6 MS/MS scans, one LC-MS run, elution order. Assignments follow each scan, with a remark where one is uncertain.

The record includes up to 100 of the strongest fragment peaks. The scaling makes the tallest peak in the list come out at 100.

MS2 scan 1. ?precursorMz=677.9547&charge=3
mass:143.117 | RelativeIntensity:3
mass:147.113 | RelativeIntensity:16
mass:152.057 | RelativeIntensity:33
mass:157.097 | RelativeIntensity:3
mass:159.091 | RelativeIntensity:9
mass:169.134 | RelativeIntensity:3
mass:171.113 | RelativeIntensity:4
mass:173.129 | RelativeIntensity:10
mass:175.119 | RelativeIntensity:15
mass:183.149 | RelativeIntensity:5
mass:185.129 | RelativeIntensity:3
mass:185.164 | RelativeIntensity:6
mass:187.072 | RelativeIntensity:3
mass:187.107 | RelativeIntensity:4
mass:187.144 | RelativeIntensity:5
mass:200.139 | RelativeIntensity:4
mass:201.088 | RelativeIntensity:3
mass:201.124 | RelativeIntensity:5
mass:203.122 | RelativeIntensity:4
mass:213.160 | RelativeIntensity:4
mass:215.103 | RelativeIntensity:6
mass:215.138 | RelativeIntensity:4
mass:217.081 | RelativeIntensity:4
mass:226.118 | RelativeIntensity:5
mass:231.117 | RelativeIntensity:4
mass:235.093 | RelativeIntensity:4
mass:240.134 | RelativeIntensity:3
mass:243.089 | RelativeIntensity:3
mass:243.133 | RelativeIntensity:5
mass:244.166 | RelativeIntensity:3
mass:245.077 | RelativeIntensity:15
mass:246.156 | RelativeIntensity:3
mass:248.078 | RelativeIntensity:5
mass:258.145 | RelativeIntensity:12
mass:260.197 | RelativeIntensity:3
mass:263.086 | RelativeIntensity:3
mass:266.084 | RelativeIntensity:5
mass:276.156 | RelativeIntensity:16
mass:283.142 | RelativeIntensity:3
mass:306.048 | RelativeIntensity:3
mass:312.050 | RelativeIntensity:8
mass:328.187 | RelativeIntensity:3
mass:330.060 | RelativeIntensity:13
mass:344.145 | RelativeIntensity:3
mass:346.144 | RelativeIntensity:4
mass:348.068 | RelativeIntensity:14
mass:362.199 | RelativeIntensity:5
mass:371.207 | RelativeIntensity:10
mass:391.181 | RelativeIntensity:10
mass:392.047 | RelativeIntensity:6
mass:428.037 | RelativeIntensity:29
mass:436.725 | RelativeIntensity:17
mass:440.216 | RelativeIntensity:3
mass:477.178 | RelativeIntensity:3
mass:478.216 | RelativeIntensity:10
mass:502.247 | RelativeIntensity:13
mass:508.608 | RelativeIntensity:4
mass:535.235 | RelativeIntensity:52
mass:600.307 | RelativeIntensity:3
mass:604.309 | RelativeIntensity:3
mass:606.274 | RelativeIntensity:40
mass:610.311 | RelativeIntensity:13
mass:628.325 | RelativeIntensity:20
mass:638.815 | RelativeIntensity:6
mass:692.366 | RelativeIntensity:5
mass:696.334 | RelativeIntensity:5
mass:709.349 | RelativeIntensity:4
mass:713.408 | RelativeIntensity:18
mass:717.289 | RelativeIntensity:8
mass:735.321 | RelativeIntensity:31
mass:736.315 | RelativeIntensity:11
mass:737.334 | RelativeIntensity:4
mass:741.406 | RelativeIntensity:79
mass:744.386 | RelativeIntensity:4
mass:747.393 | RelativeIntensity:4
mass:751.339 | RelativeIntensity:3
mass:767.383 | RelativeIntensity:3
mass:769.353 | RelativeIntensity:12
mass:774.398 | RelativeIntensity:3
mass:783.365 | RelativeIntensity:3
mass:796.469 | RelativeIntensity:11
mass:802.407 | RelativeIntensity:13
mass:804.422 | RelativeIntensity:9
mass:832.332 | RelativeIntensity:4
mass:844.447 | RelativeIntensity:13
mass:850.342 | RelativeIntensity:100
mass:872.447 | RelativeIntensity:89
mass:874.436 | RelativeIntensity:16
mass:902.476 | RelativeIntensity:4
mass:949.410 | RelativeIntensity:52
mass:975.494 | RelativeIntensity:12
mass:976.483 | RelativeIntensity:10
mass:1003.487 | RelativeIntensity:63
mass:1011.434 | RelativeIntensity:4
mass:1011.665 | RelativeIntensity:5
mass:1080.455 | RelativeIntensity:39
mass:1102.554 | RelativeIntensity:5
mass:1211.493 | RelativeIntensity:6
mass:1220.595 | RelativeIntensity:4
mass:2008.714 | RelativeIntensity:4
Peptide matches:
- CRPIGT[+79.9663]LMMVDEAGSDEK (confidence 0.90)
Molecular formula: C79H135N22O32PS3
Intensity explained: 35%
Taxon: Caulobacter vibrioides
Precursor neutral mass: 2030.842 Da
Peak assignments:
850.342 → y8
949.410 → y9
535.235 → y5
606.274 → y6
1080.455 → y10
735.321 → y7
147.113 → y1
276.156 → y2
610.311 → b6-H3PO4
258.145 → y2-H2O
391.181 → y3
478.216 → y4
1211.493 → y11
362.199 → b7-H3PO4^2
832.332 → y8-H2O
346.144 → MVD internal
344.145 → VDE internal
243.089 → b2-NH3

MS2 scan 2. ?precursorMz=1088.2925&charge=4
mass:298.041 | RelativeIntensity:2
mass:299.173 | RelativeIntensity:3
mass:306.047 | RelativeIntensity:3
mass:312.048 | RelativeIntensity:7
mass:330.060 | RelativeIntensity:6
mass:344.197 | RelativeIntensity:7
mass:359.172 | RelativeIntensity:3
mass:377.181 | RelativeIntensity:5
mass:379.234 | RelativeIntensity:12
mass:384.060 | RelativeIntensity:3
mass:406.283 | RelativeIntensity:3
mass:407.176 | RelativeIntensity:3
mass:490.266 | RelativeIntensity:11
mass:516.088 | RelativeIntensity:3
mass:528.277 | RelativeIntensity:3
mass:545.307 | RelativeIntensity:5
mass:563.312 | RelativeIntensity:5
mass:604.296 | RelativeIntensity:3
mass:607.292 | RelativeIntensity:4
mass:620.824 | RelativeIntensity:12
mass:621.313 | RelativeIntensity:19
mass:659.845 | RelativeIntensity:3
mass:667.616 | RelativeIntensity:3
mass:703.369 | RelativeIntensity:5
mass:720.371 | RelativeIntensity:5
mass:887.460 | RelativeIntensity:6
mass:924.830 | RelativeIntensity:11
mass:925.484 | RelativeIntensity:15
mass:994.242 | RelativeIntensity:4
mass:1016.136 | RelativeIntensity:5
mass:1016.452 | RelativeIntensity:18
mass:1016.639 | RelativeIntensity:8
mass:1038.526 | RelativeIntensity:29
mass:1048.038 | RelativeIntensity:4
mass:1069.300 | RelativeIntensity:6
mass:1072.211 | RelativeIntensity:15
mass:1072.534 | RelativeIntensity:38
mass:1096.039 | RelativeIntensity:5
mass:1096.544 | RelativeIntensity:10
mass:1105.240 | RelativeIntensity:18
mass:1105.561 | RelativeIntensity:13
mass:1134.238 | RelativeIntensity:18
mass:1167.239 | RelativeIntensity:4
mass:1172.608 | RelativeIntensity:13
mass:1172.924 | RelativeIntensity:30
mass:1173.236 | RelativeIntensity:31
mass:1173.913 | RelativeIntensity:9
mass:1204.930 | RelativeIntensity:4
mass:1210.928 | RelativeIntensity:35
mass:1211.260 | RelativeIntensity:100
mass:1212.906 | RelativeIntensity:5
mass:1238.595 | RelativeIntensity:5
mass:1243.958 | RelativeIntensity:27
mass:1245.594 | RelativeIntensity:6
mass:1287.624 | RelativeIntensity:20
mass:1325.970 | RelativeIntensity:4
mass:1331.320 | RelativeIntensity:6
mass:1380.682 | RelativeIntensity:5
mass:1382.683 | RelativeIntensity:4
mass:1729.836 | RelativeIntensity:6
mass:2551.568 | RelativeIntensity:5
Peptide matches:
- LTFQMVDDSVTPEDIAAGRIPPGSEALPSDDRYQAAYVVR (confidence 0.90)
Molecular formula: C190H297N51O64S
Intensity explained: 55%
Taxon: Caulobacter vibrioides
Precursor neutral mass: 4349.141 Da
Peak assignments:
1211.260 → y34^3 M+1
1210.928 → y34^3
1038.526 → y29^3
1243.958 → y35^3
1287.624 → y36^3
621.313 → b5
1134.238 → y32^3
1105.240 → y31^3
1072.211 → y30^3
1172.608 → y33^3
620.824 → y10^2
924.830 → y26^3
490.266 → b4
1096.544 → y20^2 M+1
344.197 → b3-H2O
1096.039 → y20^2
563.312 → y9^2
377.181 → TFQ internal
720.371 → b6
359.172 → QMV internal
407.176 → FQM internal

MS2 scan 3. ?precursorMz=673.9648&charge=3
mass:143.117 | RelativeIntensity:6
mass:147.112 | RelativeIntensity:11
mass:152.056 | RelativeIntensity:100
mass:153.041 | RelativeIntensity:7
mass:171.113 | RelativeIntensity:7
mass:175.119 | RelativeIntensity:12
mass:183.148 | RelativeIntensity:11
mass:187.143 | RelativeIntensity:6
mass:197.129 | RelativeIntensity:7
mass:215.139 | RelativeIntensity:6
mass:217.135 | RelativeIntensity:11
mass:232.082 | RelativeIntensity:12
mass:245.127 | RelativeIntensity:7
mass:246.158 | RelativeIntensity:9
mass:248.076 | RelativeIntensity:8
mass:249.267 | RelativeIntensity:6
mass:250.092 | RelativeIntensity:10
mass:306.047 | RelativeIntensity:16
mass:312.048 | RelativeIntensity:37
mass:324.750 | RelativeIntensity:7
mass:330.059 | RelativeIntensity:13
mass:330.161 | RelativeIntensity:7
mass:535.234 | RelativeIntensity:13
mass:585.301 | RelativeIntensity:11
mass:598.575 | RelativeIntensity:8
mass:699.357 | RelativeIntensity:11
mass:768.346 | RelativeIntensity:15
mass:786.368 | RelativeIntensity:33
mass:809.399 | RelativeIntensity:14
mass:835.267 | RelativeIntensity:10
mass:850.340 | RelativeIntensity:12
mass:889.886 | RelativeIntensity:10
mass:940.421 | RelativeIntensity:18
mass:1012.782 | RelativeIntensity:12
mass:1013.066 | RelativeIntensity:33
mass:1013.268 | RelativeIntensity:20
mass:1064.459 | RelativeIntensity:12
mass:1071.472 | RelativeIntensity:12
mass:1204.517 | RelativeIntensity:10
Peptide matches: none found
Precursor neutral mass: 2018.873 Da

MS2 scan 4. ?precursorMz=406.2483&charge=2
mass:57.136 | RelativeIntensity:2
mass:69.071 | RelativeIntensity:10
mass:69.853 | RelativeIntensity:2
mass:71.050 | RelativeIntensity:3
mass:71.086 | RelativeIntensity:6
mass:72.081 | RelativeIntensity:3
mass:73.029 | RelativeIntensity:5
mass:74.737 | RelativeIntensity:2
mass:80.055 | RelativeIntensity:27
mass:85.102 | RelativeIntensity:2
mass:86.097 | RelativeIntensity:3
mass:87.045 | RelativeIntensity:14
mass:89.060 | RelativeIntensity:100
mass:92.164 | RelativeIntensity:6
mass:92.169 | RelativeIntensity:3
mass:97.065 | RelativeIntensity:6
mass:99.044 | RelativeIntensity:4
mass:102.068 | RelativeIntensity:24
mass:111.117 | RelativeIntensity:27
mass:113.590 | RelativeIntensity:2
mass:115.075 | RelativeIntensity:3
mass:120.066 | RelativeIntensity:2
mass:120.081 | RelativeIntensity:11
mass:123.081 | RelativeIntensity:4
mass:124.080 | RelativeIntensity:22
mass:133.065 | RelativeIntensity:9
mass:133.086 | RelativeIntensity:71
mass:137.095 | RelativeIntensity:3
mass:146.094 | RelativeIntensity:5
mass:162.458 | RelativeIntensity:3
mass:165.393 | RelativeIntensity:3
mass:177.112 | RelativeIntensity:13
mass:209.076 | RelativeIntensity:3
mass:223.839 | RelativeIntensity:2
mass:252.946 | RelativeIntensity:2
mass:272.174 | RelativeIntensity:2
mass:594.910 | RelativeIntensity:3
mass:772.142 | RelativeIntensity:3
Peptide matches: unidentified
Precursor neutral mass: 810.482 Da

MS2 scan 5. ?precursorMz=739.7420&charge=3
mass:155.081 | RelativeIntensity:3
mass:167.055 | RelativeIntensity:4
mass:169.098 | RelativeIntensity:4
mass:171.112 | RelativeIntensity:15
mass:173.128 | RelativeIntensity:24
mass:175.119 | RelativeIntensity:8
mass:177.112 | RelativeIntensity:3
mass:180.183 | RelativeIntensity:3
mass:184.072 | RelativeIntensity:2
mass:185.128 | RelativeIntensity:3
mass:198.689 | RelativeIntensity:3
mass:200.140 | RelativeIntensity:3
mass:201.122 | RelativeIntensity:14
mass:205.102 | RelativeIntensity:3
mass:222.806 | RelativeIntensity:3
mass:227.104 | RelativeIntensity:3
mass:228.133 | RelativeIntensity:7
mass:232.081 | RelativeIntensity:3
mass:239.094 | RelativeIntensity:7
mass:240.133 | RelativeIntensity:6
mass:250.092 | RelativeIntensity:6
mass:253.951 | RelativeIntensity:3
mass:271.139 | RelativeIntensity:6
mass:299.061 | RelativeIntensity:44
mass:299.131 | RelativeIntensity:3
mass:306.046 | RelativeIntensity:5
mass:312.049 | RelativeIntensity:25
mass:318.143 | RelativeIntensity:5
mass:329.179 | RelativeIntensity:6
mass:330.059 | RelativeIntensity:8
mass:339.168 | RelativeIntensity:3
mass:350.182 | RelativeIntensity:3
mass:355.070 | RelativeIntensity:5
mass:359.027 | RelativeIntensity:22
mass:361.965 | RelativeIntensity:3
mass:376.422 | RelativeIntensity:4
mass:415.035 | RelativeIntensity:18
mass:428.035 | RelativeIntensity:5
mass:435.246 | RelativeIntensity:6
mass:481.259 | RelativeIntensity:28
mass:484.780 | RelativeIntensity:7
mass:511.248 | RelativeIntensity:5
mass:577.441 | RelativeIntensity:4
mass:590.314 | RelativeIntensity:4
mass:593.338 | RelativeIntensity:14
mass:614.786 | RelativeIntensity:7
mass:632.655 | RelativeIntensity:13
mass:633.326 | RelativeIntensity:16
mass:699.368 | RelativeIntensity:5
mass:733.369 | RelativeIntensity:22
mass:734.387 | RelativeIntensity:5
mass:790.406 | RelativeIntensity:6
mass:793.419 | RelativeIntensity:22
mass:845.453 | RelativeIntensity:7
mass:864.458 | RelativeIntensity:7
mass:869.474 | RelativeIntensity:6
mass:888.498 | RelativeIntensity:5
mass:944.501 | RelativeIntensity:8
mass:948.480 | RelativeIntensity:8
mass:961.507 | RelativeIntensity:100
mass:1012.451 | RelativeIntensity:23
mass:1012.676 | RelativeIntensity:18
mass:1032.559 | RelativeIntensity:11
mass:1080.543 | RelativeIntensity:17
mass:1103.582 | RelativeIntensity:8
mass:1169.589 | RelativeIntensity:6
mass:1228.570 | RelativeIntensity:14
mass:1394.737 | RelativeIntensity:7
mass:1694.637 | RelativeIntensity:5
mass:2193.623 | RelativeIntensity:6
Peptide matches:
- AVLNGLAFTVQAAPAAEGFTIR (confidence 0.90)
Molecular formula: C101H161N27O29
Intensity explained: 30%
Taxon: Caulobacter vibrioides
Precursor neutral mass: 2216.204 Da
Peak assignments:
961.507 → y9
481.259 → y9^2
793.419 → y7
171.112 → b2
593.338 → y5
175.119 → y1
1103.582 → y11
864.458 → y8
329.179 → TVQ internal
271.139 → QAA internal
240.133 → AAP internal

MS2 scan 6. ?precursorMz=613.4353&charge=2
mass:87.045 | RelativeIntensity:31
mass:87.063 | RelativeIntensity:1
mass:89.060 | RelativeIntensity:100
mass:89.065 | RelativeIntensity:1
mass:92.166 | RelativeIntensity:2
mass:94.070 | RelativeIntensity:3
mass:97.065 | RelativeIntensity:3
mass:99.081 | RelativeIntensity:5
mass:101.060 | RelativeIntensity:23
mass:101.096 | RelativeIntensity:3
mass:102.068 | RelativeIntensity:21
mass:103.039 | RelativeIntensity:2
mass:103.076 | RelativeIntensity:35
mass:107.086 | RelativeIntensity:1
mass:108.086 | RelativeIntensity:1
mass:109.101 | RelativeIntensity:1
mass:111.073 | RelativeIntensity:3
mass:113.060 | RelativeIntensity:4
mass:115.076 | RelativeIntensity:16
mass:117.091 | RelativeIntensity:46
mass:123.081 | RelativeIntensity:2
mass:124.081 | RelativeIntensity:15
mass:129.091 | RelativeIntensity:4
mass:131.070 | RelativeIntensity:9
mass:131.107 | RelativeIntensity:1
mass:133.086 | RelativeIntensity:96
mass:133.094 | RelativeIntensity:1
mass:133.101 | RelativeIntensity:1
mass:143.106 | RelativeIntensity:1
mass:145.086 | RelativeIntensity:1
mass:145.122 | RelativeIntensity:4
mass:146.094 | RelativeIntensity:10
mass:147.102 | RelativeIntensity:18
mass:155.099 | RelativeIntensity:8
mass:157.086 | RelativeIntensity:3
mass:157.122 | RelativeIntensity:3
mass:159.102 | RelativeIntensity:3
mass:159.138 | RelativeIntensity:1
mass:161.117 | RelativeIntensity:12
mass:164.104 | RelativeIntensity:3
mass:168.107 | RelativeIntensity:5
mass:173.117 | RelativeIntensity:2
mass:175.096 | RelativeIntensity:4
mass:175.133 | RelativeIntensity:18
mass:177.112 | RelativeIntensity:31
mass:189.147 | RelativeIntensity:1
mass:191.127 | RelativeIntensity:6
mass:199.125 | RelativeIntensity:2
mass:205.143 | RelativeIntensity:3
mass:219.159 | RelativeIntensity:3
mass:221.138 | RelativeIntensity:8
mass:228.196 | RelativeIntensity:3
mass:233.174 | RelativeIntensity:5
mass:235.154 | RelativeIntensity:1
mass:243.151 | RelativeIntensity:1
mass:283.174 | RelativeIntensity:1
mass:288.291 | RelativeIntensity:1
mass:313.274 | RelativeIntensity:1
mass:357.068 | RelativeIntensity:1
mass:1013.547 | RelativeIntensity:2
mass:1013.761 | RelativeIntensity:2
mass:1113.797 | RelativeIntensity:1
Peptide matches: unknown
Precursor neutral mass: 1224.856 Da

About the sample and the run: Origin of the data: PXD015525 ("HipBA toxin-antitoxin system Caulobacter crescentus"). The sample analysed here came from Caulobacter vibrioides NA1000. Cells lysed by pressure disruption, TCA/acetone protein precipitation, Lys-C/trypsin digestion, SCX fractionation, Fe-IMAC phosphopeptide enrichment; nano-LC C18 reversed phase, Q Exactive data-dependent MS/MS, positive mode. Sample conditions: strain: NA1000; material: cells; genotype: wild type; time: exponential phase; medium: PYE; extract: SCX fraction, IMAC phosphopeptide enrichment. Proteins were cut into peptides with trypsin. The measurements used Q Exactive as the mass spectrometer and HCD for fragmentation.